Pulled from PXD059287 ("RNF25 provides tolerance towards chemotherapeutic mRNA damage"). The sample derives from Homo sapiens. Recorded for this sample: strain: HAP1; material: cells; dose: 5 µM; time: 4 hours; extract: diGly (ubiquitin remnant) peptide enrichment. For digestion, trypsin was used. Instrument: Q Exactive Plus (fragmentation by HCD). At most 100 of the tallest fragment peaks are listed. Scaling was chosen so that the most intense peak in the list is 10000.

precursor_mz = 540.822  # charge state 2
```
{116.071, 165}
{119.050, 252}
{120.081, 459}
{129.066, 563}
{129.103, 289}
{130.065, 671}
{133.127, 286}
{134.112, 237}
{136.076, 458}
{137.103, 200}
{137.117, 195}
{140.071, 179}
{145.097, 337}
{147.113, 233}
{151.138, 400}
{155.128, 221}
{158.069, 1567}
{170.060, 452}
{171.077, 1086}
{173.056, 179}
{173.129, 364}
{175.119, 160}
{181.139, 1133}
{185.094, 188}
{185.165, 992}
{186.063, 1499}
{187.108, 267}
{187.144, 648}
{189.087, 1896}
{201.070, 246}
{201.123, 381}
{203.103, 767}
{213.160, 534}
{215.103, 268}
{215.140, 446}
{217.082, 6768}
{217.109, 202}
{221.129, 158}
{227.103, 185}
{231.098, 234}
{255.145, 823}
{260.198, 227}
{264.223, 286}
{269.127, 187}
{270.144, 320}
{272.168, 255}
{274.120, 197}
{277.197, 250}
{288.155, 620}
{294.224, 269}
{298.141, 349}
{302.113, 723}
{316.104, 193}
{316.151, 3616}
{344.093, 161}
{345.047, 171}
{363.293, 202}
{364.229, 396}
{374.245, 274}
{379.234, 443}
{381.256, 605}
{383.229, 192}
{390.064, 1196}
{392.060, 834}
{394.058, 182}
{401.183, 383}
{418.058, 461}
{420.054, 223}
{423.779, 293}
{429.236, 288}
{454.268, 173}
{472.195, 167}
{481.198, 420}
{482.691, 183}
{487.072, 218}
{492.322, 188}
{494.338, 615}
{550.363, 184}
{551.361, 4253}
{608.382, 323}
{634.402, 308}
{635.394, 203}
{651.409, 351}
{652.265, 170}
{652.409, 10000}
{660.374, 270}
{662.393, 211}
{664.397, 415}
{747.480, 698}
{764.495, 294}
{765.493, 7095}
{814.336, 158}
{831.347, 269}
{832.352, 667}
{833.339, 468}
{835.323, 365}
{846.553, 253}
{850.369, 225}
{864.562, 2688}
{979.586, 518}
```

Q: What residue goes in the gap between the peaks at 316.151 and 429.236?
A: The spacing of 113.085 matches leucine or isoleucine (L/I), whose residue mass is 113.084.

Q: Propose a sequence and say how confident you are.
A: TDVLTGLSIR(+6.02) (confidence 0.99)

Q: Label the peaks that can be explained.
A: int(LS-CO) 173.129 | y1 181.139 | int(VL-CO) 185.165 | int(DV-CO) 187.108 | int(LT-CO) 187.144 | a2 189.087 | int(LS) 201.123 | int(VL) 213.160 | int(DV) 215.103 | int(LT) 215.140 | b2 217.082 | y2-NH3 277.197 | a3 288.155 | y2 294.224 | b3-H2O 298.141 | b3 316.151 | y3-NH3 364.229 | y7-H2O²⁺ 374.245 | y3 381.256 | y8-H2O²⁺ 423.779 | b4 429.236 | y4 494.338 | y5 551.361 | y6-H2O 634.402 | y6 652.409 | y7-H2O 747.480 | y7 765.493 | y8-H2O 846.553 | y8 864.562 | y9 979.586

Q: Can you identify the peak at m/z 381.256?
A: At m/z 381.256 the ion is y3, which denotes the last 3 residues (SIR), charge 1+.

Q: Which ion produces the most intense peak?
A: m/z 652.409 represents y6, namely the last 6 residues (TGLSIR), charge 1+.

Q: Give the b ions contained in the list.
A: b2, b3 and b4.